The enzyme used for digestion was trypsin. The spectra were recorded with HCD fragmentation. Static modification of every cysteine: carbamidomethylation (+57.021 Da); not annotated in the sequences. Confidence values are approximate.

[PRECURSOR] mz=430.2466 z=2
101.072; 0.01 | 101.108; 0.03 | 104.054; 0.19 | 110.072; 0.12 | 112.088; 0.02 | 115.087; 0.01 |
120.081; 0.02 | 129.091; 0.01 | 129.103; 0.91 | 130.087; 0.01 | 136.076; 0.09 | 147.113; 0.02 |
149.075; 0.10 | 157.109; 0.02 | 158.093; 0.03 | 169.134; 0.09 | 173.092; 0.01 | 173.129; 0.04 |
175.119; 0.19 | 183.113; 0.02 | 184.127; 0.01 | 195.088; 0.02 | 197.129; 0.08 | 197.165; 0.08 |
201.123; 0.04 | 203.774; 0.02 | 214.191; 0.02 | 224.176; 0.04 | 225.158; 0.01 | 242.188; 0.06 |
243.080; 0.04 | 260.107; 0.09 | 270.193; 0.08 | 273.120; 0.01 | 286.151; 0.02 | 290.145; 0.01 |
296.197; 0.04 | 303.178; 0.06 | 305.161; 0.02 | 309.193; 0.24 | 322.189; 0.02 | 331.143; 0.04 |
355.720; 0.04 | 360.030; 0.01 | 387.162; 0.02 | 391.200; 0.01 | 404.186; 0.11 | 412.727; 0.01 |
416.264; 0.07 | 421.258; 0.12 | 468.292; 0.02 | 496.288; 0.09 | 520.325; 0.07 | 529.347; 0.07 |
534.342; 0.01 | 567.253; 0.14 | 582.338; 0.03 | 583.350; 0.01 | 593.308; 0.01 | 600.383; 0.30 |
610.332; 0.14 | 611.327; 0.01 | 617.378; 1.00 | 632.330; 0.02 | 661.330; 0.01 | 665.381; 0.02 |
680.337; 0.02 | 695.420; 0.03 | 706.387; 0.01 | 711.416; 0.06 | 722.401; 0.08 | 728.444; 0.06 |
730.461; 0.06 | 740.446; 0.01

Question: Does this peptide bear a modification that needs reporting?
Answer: No modification to report.

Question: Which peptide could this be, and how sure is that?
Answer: MQALLGAR, near certain, 99%

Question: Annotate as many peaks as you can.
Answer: 101.07 imm. Q, 104.05 imm. M, 112.09 imm. R-NH3, 157.11 y1-H2O, 158.09 y1-NH3, 175.12 y1, 243.08 b2-NH3, 260.11 b2, 286.15 y3-NH3, 303.18 y3, 331.14 b3, 416.26 y4, 529.35 y5, 600.38 y6, 711.42 y7-NH3, 728.44 y7

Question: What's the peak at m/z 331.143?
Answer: That's b3 at m/z 331.143, in other words the first 3 residues (MQA), charge 1+.